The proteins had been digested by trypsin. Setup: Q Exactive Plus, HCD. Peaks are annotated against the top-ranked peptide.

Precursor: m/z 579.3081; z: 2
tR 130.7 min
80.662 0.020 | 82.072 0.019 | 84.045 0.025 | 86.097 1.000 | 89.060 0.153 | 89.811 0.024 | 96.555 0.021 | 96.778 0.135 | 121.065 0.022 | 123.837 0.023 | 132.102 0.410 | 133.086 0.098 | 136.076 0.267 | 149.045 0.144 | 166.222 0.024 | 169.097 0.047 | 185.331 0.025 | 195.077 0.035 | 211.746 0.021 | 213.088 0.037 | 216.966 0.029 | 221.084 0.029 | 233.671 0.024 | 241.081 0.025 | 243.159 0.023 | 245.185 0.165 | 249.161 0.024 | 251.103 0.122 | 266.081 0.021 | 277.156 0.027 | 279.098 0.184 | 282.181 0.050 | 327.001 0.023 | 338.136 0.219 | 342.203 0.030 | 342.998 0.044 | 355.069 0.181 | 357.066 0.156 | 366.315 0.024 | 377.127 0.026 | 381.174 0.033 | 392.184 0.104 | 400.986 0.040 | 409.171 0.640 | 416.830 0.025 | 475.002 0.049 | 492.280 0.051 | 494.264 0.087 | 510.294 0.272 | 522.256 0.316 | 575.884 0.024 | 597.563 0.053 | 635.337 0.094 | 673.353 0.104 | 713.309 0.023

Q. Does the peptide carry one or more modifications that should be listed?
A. Yes. Mods: cyclisation to pyroglutamate on the N-terminus.

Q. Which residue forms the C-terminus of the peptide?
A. That is leucine or isoleucine (L/I).

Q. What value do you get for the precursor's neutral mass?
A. The m/z less the proton mass (1.00728), all multiplied by 2, is 1156.602 Da.

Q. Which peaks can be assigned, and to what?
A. y_1 132.102, y_2 245.185, b_2 241.081, b_3 338.136, b_4 409.171, b_5 522.256, b_6 635.337, a_1 84.045, a_2 213.088, a_4 381.174, a_5 494.264, PA internal 169.097, YL-CO internal 249.161, DY-CO internal 251.103, YL internal 277.156, DY internal 279.098, PAL internal 282.181, LID internal 342.203, IDY internal 392.184, PALID internal 510.294, PALIDY internal 673.353, L/I immonium 86.097, Y immonium 136.076

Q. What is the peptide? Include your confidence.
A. (pyro)-QEPALIDYLI, 0.99

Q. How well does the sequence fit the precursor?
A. Taking 579.3081 as the calculated m/z, the error equals 0.0 ppm.

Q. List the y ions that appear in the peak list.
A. y1 and y2.

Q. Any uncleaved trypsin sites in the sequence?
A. No site was missed.

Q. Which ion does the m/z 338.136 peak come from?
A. What appears at m/z 338.136 is b_3, namely the first 3 residues (QEP), charge 1+.